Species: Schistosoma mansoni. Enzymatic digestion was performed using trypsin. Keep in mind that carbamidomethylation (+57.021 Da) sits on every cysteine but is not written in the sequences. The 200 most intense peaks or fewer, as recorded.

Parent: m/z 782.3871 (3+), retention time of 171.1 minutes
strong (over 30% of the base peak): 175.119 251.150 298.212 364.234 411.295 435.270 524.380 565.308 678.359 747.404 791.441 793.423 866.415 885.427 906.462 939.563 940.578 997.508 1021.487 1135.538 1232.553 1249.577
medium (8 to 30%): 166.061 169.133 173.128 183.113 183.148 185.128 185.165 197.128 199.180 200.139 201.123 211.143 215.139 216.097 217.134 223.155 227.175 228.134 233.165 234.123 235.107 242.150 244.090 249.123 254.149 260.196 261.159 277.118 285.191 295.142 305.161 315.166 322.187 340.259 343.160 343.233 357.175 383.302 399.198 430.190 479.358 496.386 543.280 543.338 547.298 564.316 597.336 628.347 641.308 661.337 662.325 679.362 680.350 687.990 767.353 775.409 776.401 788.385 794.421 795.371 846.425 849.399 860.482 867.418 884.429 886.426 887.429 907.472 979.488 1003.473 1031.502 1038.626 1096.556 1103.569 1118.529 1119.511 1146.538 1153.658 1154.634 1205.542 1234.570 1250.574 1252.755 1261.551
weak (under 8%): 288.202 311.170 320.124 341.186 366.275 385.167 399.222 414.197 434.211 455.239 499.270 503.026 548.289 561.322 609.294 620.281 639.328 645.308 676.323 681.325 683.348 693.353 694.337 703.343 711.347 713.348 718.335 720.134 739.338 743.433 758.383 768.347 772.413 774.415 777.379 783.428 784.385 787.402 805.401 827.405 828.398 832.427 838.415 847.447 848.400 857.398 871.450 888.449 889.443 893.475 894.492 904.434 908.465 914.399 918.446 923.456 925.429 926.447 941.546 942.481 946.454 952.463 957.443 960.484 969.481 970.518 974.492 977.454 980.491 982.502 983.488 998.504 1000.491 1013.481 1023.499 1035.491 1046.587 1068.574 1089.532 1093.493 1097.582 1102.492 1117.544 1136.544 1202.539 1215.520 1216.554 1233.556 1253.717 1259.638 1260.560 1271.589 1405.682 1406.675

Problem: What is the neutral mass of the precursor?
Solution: With 1.00728 as the proton mass, (m/z − 1.00728) × 3 = 2344.139 Da.

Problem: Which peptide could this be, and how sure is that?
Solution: LHISNLDFGVNNDDINELFR
Assignment confidence: confident

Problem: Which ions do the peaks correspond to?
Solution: [(173.13, "int. IS-CO"), (175.12, "y(1)"), (183.11, "int. IS-H2O"), (200.14, "int. NL-CO"), (201.12, "int. IS"), (216.10, "int. NE-CO"), (217.13, "b(4)-H2O^2+"), (223.16, "a(2)"), (228.13, "int. NL"), (233.17, "int. LF-CO"), (244.09, "int. NE"), (251.15, "b(2)"), (261.16, "int. LF"), (305.16, "y(2)-NH3"), (315.17, "int. ISN"), (320.12, "int. DFG"), (322.19, "y(2)"), (343.16, "int. NLD"), (357.18, "int. INE"), (364.23, "b(3)"), (430.19, "int. SNLD"), (435.27, "y(3)"), (547.30, "b(5)-H2O"), (564.32, "y(4)"), (565.31, "b(5)"), (678.36, "y(5)"), (679.36, "y(5) M+1"), (694.34, "y(12)-H2O^2+"), (703.34, "y(12)^2+"), (711.35, "b(13)-H2O^2+"), (774.42, "y(6)-NH3"), (775.41, "b(7)-H2O"), (791.44, "y(6)"), (793.42, "b(7)"), (794.42, "b(7) M+1"), (888.45, "y(7)-H2O"), (906.46, "y(7)"), (907.47, "y(7) M+1"), (923.46, "b(8)-NH3"), (997.51, "b(9)"), (998.50, "b(9) M+1"), (1003.47, "y(8)-H2O"), (1021.49, "y(8)"), (1135.54, "y(9)"), (1136.54, "y(9) M+1"), (1232.55, "y(10)-NH3"), (1233.56, "y(10)-NH3 M+1"), (1234.57, "y(10)-NH3 M+2"), (1249.58, "y(10)"), (1250.57, "y(10) M+1")]

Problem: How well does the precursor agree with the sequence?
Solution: m/z (calc) = 782.3889; error = -2.3 ppm.